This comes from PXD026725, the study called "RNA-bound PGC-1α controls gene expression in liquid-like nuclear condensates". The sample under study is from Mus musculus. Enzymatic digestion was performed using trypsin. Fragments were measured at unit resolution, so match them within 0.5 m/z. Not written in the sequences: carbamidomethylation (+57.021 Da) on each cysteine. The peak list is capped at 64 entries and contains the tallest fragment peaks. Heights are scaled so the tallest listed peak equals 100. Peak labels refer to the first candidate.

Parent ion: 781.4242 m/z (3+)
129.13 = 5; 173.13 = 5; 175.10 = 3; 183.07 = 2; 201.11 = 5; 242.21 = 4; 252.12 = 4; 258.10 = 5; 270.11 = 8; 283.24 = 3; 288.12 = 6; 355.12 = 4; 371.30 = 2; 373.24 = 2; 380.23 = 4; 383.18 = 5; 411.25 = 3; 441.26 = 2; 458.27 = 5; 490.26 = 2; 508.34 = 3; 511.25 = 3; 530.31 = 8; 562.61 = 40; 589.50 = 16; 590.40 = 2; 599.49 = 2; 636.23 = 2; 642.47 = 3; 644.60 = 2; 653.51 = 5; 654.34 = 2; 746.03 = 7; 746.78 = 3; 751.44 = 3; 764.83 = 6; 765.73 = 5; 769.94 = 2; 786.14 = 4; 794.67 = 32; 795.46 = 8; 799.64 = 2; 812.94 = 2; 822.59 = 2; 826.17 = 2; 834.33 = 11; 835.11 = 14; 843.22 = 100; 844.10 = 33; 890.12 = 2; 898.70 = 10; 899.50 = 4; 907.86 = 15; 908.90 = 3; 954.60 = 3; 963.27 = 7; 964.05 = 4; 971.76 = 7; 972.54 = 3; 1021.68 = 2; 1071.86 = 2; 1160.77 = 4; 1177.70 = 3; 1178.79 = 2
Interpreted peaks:
m/z 175.10: y1
m/z 458.27: y4
m/z 1177.70: y12
m/z 589.50: y12²⁺
m/z 746.03: y15²⁺
m/z 794.67: y16²⁺
m/z 530.31: y16³⁺
m/z 843.22: y17²⁺
m/z 562.61: y17³⁺
m/z 907.86: y18²⁺
m/z 971.76: y19²⁺
m/z 201.11: b2
m/z 288.12: b3
m/z 751.44: y7-NH3
m/z 898.70: y18-H2O²⁺
m/z 183.07: b2-H2O
m/z 270.11: b3-H2O
m/z 383.18: b4-H2O
m/z 511.25: b5-H2O
m/z 173.13: a2
m/z 834.33: b8-H2O or y17-H2O²⁺
m/z 1178.79: y12+i
Interpretation: EASLQEPPGKQPAAGLPGRPVSR
Match confidence: 0.99
Theoretical neutral mass: 2341.2502 Da
Precursor mass error: +0.2 ppm
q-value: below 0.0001
Protein match: Microtubule-associated protein tau (Mapt, P10637)
Taxon: Mus musculus
Observed mass: 2341.251 Da
Order taken from the database: E1-A2, G9-Q11, P12-R19, P20-S22